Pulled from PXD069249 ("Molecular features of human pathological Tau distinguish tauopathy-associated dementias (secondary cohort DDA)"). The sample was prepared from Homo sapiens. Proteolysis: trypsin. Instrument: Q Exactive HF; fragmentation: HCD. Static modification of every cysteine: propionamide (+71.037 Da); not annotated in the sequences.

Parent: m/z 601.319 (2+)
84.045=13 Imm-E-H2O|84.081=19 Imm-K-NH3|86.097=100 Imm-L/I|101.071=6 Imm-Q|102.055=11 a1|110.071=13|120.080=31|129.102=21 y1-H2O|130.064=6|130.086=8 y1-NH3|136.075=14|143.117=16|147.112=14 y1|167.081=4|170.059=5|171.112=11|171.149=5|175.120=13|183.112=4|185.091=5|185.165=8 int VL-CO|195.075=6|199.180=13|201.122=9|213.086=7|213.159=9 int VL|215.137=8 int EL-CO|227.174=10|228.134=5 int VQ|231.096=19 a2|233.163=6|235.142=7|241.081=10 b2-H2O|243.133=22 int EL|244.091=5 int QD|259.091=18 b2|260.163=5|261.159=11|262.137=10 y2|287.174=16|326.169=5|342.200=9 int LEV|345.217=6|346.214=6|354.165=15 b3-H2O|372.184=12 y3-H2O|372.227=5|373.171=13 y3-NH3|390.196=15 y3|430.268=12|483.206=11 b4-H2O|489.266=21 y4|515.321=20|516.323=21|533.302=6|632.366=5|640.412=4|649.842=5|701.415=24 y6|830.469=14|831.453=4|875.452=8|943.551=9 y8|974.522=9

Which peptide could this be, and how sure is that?
EELEVLVQDK
Confidence in the match: confident, 99%
Also possible: none

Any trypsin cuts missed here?
Missed cleavages: none.

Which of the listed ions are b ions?
b2.

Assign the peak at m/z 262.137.
The m/z 262.137 peak is y2, meaning the last 2 residues (DK), charge 1+.